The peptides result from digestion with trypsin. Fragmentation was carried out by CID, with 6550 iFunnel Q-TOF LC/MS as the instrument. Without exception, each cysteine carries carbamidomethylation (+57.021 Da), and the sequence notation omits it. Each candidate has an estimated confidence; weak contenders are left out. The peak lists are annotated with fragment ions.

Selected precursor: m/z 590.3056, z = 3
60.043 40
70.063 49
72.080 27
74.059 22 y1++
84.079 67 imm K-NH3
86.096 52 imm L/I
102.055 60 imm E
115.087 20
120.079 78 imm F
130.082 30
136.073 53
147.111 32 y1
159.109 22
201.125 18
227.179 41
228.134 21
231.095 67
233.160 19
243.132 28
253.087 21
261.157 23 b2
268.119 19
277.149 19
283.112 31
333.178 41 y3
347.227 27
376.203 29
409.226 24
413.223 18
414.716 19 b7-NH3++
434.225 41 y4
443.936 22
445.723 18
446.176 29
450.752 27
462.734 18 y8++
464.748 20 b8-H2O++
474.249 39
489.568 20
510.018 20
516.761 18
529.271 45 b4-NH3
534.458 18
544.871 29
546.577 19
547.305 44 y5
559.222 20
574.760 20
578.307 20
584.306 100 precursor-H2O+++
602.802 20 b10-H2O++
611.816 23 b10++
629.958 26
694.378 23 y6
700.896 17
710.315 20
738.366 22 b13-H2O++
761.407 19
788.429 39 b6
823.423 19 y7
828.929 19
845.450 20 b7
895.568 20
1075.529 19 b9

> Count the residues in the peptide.
15 amino acid residues.

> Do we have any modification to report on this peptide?
None.

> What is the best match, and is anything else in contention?
FLREELGTEFLTGEK
Posterior probability: 0.90

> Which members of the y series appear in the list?
y1, y3, y4, y5, y6, y7 and y8.